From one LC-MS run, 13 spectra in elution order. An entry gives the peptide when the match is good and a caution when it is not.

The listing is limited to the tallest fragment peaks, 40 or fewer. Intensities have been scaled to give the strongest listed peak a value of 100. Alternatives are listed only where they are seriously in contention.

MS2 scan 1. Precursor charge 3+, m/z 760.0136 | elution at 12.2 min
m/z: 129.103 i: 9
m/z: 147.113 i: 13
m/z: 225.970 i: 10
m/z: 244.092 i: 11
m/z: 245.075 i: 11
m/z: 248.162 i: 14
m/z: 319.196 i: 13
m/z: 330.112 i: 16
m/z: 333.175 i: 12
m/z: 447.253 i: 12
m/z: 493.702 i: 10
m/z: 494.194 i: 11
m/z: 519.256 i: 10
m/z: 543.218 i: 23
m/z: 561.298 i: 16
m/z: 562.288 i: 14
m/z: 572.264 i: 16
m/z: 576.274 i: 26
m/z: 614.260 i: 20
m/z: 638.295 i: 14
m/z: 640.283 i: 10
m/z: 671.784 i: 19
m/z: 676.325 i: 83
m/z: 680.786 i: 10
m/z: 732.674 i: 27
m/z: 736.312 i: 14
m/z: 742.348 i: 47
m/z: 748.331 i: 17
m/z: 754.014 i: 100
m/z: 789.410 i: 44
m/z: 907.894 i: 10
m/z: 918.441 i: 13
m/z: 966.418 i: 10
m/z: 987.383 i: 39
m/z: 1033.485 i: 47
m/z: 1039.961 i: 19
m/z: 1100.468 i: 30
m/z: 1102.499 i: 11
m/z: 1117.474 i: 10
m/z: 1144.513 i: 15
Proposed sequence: QAM(ox)QERDELQDEIN(deam)NQATK (0.65); alternatively QAM(ox)QERDELQDEINN(deam)QATK (0.30)
The doubt is over which residue is modified.
Annotation (top candidate):
- p-H2O+++, 754.014
- y6, 676.325
- y9, 1033.485
- y7, 789.410
- b8-NH3, 987.383
- b9-NH3, 1100.468
- y17++, 1039.961
- b11-H2O++, 671.784
- y10-H2O++, 572.264
- b3-NH3, 330.112
- y5, 561.298
- y10-NH3, 1144.513
- b12-H2O++, 736.312
- y2, 248.162
- y3, 319.196
- y1, 147.113
- y8, 918.441
- y4, 447.253
- internal-QD, 244.092
- b8-NH3++, 494.194
- internal-DE, 245.075
- b9, 1117.474
- b8-H2O++, 493.702
- b11++, 680.786
- b15-NH3++, 907.894
- y1-H2O, 129.103

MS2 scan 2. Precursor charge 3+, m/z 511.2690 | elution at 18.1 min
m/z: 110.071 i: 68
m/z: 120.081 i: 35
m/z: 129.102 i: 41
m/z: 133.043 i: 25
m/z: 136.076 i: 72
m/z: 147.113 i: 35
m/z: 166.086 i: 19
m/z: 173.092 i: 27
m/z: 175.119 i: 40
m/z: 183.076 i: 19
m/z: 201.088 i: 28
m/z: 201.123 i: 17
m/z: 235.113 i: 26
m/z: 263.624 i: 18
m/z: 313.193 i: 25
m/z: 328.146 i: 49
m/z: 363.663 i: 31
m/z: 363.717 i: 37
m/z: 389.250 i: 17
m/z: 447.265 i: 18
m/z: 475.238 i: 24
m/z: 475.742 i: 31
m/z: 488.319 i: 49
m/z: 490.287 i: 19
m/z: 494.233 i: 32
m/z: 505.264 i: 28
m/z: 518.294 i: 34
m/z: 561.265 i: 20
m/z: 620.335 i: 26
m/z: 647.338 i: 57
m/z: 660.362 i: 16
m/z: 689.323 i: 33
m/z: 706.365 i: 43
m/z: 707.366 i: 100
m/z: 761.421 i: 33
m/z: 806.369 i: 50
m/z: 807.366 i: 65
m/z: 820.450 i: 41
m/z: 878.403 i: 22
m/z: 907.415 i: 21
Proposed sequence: REIYEDTHSLLR (0.65)
Annotation:
- imm(Y), 136.076
- imm(H), 110.071
- b6, 806.369
- y4, 488.319
- y1, 175.119
- y6++, 363.717
- p-H2O+++, 505.264
- y5++, 313.193
- b7, 907.415

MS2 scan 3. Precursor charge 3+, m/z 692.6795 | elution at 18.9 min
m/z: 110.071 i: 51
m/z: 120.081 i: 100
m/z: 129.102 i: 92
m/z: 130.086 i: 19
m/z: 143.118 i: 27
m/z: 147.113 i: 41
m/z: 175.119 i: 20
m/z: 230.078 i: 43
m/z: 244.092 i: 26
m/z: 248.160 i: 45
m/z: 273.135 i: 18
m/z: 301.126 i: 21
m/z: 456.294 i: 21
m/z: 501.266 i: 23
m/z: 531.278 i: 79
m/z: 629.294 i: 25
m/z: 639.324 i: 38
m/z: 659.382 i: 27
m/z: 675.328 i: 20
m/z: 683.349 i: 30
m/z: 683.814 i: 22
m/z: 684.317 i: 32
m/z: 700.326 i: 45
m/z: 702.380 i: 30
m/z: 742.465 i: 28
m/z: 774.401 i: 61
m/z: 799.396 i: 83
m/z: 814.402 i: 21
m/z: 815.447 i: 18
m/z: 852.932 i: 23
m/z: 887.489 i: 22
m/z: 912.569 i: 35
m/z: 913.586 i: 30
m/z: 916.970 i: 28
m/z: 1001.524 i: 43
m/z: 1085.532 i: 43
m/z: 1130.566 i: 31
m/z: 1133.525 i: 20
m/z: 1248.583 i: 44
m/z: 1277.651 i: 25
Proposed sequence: (cam)-ADKQEAVFENLDKPGETK (0.70)
Annotation:
- imm(F), 120.081
- y1-H2O, 129.102
- b7, 799.396
- y5, 531.278
- y7, 774.401
- b6, 700.326
- y2, 248.160
- y9, 1001.524
- y1, 147.113
- y11++, 639.324
- y10, 1130.566
- y16++, 916.970
- y6, 659.382
- b2, 244.092
- y11, 1277.651
- b5, 629.294
- y15++, 852.932
- y9++, 501.266
- y8, 887.489
- y1-NH3, 130.086

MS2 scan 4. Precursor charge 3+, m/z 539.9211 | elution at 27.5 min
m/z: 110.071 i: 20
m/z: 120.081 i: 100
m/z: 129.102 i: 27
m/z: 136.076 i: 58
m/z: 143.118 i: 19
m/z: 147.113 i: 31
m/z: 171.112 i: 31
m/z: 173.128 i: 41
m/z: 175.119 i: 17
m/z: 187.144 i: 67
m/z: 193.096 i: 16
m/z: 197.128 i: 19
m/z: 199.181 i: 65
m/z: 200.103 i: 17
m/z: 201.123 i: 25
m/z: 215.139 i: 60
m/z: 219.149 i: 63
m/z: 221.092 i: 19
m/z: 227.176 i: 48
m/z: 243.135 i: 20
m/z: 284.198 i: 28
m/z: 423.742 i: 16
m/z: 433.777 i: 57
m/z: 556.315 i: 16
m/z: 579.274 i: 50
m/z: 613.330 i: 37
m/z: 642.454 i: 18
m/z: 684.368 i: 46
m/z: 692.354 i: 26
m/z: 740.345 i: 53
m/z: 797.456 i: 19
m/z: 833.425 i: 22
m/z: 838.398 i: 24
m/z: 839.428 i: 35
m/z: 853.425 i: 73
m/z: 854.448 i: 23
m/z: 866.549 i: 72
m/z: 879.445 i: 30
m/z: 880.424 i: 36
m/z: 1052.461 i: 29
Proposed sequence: VFGYVAEESEHHTL (0.60)
Annotation:
- imm(F), 120.081
- a2, 219.149
- y2-H2O, 215.139
- imm(Y), 136.076
- y9, 1052.461
- imm(H), 110.071

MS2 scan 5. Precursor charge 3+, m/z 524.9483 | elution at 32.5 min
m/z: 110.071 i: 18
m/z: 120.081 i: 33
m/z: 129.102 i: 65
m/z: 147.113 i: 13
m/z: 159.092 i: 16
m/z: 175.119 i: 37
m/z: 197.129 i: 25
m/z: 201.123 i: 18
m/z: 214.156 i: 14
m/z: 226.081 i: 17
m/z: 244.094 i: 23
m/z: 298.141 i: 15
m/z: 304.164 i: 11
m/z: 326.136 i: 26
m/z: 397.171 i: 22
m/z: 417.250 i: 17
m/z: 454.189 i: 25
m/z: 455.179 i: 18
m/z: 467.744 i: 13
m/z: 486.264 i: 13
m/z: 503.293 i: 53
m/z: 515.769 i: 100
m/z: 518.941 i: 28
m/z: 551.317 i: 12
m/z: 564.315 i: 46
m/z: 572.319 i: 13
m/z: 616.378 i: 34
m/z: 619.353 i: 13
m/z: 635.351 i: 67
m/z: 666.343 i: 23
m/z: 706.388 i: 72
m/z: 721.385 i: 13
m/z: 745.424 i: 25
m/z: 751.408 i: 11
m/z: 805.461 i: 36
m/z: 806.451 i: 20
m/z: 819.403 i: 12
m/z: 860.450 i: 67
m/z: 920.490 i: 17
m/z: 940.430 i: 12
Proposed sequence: QLDDLKN(deam)ELSQLR (0.99)
PTMs: deamidation on N7; Intensity explained: 32%; Backbone bonds with an ion: 7 of 12; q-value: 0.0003
Annotation:
- y7, 860.450
- y4, 503.293
- y1, 175.119
- y5, 616.378
- p-H2O+++, 518.941
- b4-H2O, 454.189
- y6, 745.424
- y11++, 666.343
- b4-NH3, 455.179
- a2, 214.156
- y4-NH3, 486.264
- y9++, 551.317
- b8-NH3, 940.430

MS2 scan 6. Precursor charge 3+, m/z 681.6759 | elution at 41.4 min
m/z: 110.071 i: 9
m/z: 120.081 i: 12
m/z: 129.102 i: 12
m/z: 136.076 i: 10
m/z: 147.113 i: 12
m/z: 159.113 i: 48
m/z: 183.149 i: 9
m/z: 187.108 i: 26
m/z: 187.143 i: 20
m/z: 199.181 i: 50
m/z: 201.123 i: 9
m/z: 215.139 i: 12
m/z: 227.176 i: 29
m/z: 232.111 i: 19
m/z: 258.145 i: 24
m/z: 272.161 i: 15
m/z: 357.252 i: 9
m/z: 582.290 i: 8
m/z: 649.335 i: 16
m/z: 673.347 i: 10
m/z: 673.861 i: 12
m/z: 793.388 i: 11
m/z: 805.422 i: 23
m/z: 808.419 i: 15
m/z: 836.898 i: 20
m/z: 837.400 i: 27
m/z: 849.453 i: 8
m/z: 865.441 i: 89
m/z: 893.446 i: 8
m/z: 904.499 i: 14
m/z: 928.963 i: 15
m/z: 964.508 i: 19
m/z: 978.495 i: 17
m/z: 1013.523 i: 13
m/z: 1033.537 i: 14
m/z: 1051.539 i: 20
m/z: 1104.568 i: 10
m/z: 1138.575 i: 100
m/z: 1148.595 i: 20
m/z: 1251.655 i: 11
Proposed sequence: SVALSGQWM(ox)THFGIIHDK (0.85)
PTMs: oxidation on M9; Intensity explained: 31%; Backbone bonds with an ion: 6 of 17; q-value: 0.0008; Cleavage: one end was not made by the enzyme
Annotation:
- a2, 159.113
- y14++ isotope, 837.400
- b2, 187.108
- b3, 258.145
- y14++, 836.898
- y17++, 978.495
- y16++, 928.963
- internal-ALS, 272.161
- y1-H2O, 129.102
- y1, 147.113
- imm(F), 120.081
- y13++, 793.388
- imm(H), 110.071
- y15++, 893.446

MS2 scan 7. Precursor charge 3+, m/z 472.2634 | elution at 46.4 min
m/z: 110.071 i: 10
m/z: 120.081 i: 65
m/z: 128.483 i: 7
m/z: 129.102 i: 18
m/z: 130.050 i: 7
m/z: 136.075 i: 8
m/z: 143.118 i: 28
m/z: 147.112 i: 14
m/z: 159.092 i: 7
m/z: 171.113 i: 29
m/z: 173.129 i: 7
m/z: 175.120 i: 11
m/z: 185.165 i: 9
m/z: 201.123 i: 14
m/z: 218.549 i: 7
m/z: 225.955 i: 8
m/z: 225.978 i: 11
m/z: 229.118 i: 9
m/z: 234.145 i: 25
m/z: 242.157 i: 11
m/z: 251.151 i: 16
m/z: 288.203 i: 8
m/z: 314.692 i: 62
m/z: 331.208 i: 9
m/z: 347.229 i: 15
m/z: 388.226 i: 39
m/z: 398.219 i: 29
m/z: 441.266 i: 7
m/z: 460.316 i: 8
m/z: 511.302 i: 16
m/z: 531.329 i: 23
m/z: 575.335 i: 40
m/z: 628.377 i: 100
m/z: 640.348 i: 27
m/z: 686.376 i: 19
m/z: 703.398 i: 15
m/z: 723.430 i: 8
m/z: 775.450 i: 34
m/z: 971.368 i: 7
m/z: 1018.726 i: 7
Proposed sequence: IHFIEAQDLLSK via the M+1 peak (0.99)
PTMs: none; Intensity explained: 40%; Backbone bonds with an ion: 10 of 11; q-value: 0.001
Annotation:
- imm(F), 120.081
- y5, 575.335
- b3, 398.219
- b5, 640.348
- y2, 234.145
- y6-NH3, 686.376
- y1-H2O, 129.102
- b4, 511.302
- b2, 251.151
- y3, 347.229
- y6, 703.398
- y1, 147.112
- imm(H), 110.071
- y4, 460.316

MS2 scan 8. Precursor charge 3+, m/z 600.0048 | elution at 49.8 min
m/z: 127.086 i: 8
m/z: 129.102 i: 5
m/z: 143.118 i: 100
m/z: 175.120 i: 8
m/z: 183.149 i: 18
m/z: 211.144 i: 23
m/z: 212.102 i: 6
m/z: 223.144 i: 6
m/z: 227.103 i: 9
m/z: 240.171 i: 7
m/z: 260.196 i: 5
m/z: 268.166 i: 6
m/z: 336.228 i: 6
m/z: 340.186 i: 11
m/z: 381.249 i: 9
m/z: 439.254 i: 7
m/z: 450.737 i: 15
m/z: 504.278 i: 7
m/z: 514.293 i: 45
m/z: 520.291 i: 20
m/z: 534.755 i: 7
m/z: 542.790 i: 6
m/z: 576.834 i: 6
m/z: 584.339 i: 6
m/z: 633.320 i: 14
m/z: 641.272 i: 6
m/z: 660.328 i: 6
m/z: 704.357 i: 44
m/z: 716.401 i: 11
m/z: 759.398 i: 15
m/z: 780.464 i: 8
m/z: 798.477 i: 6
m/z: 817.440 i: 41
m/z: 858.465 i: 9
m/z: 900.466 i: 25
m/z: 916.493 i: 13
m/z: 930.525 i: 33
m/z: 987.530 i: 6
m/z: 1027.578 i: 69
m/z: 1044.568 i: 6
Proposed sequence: LKGDAVLTVPEIEGDLK via the M+1 peak (0.70)
Annotation:
- b16-NH3++, 817.440
- y8, 900.466
- y8++, 450.737
- b8-H2O, 780.464
- b6, 584.339
- b8, 798.477
- y1-H2O, 129.102
- y2, 260.196

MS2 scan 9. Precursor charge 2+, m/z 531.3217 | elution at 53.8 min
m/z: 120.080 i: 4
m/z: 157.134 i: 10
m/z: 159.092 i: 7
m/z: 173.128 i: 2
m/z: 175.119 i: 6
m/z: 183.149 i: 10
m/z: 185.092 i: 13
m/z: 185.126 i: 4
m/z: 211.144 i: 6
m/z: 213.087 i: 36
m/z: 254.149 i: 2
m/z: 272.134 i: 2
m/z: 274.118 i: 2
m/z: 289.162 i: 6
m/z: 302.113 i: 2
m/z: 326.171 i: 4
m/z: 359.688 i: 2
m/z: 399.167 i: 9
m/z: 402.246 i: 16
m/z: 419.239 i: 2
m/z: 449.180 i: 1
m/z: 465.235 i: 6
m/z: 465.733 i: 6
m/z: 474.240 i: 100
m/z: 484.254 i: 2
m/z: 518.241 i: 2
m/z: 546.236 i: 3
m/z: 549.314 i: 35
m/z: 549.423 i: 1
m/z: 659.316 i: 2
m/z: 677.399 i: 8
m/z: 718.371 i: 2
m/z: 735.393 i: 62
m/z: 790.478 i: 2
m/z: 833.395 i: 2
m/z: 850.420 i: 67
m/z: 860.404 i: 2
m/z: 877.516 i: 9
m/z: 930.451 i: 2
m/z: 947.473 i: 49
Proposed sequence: ALSLGAAIAFK (0.40)
Annotation:
- a2, 157.134
- y9, 877.516
- y7, 677.399
- imm(F), 120.080
- b2, 185.126
- y8, 790.478
- b3-H2O, 254.149

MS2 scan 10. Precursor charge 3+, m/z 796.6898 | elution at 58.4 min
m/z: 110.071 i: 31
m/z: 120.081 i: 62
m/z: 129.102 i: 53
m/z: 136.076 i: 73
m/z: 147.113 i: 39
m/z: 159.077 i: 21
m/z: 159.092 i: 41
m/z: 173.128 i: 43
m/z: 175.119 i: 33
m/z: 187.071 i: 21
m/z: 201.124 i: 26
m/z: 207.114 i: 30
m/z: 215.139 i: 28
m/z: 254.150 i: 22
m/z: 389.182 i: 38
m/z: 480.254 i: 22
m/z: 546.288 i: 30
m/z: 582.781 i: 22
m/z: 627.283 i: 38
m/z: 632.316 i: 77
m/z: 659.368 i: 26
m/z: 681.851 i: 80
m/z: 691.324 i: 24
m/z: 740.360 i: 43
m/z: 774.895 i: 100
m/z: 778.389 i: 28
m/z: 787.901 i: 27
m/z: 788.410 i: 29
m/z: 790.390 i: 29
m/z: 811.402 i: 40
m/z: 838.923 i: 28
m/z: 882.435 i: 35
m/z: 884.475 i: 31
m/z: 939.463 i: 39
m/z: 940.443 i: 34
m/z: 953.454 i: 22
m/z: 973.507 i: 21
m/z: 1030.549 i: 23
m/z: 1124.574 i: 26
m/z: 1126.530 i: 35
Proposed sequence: GTITDAADFDPSADAEALYN(deam)AMK (0.85)
PTMs: deamidation on N20; Intensity explained: 33%; Backbone bonds with an ion: 8 of 22; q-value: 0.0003
Annotation:
- imm(Y), 136.076
- imm(F), 120.081
- y1-H2O, 129.102
- y6, 740.360
- y7, 811.402
- y1, 147.113
- y5, 627.283
- y10, 1126.530
- y8, 940.443
- y13++, 691.324
- b3-H2O, 254.150
- b2, 159.077

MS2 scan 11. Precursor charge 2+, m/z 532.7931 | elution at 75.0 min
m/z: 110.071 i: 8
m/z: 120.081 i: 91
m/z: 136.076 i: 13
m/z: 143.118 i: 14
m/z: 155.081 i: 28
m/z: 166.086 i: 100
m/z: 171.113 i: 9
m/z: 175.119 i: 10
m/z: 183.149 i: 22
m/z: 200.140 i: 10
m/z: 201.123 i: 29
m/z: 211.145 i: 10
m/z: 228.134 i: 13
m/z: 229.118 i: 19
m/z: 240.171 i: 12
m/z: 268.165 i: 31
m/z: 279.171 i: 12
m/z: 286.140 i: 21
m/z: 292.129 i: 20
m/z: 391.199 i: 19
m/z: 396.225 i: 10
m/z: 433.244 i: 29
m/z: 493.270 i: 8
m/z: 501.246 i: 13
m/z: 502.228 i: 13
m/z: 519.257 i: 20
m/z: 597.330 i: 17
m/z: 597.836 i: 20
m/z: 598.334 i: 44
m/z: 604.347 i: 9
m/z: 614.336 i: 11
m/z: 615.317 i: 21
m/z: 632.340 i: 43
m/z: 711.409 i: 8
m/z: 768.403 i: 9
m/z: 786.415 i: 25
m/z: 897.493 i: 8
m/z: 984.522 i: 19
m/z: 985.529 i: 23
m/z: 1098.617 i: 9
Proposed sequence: QVYQLPGLF (0.99)
PTMs: none; Intensity explained: 70%; Backbone bonds with an ion: 6 of 8; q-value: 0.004; Cleavage: one end was not made by the enzyme
Annotation:
- y1, 166.086
- imm(F), 120.081
- b5, 632.340
- internal-LPG, 268.165
- y4, 433.244
- internal-PG, 155.081
- b7, 786.415
- internal-LP-CO, 183.149
- b5-NH3, 615.317
- b4, 519.257
- internal-YQ, 292.129
- b3, 391.199
- internal-GL-CO, 143.118
- imm(Y), 136.076
- b4-H2O, 501.246
- b4-NH3, 502.228
- b2, 228.134
- y2, 279.171
- b5-H2O, 614.336
- internal-LP, 211.145
- a2, 200.140
- internal-QLPG, 396.225
- b7-H2O, 768.403
- a5, 604.347
- internal-GL, 171.113

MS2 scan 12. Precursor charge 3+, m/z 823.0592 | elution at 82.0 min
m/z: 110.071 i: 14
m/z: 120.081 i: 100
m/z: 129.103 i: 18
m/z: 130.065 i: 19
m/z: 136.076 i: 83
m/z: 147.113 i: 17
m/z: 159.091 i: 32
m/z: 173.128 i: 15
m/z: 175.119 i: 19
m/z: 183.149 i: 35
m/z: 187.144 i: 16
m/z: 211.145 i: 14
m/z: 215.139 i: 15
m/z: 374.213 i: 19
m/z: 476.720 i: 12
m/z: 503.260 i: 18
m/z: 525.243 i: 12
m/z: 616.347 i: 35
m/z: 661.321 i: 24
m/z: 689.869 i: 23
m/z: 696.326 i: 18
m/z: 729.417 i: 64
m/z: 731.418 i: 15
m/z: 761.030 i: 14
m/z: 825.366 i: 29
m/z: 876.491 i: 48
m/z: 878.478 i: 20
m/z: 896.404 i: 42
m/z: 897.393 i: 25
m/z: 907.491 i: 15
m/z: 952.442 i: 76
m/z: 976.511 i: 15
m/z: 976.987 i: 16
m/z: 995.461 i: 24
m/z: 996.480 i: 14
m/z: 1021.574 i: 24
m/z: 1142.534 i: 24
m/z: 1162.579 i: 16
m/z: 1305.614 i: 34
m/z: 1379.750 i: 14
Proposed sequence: (cam)-YPITEYQPIYFVAESFEDAK (0.30); alternatively YPITE(cam)YQPIYFVAESFEDAK (0.05)
The doubt is over which residue is modified.
Annotation (top candidate):
- imm(F), 120.081
- imm(Y), 136.076
- b7, 952.442
- y8, 896.404
- internal-PI-CO, 183.149
- y11, 1305.614
- y7, 825.366
- y9, 995.461
- y10, 1142.534
- b5, 661.321
- y1-H2O, 129.103
- y6, 696.326
- y1, 147.113
- internal-IT-CO, 187.144
- b9, 1162.579
- internal-IT, 215.139
- internal-PI, 211.145

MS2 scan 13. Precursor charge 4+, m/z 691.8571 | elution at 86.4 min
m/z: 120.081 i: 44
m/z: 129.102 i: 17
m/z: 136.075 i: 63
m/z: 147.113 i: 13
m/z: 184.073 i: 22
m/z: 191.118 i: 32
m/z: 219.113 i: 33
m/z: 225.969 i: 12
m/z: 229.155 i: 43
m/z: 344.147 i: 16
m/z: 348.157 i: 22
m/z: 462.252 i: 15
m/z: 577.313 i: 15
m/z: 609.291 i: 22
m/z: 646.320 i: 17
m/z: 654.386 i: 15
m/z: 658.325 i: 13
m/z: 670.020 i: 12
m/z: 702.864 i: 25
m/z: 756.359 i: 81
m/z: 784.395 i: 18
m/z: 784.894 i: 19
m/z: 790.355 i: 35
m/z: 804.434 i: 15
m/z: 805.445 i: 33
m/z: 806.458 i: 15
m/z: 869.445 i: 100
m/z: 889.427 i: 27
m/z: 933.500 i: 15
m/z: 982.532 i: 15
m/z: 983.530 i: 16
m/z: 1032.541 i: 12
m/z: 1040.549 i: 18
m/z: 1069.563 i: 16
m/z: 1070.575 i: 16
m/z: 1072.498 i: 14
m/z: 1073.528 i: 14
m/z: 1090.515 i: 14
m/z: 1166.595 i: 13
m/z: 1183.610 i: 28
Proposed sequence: KFDFIHMIQMLYYVENLTDTIK via the M+2 peak (0.90)
PTMs: none; Intensity explained: 28%; Backbone bonds with an ion: 8 of 21; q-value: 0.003
Annotation:
- imm(Y), 136.075
- imm(F), 120.081
- b11++, 702.864
- b12++ isotope, 784.894
- b12++, 784.395
- b10++, 646.320
- y1-H2O, 129.102
- y8, 933.500
- y5, 577.313
- y7, 804.434
- y1, 147.113
- b8, 1032.541

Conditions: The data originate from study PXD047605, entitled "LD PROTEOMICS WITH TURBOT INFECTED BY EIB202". Sample source (organism): Scophthalmus maximus. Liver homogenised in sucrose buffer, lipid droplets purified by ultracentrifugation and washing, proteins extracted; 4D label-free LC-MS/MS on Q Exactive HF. Sample details: material: liver lipid droplets; time: 48 hours post-injection; treatment: PBS injection (control). The sample was digested using trypsin. Instrument: Q Exactive HF, HCD.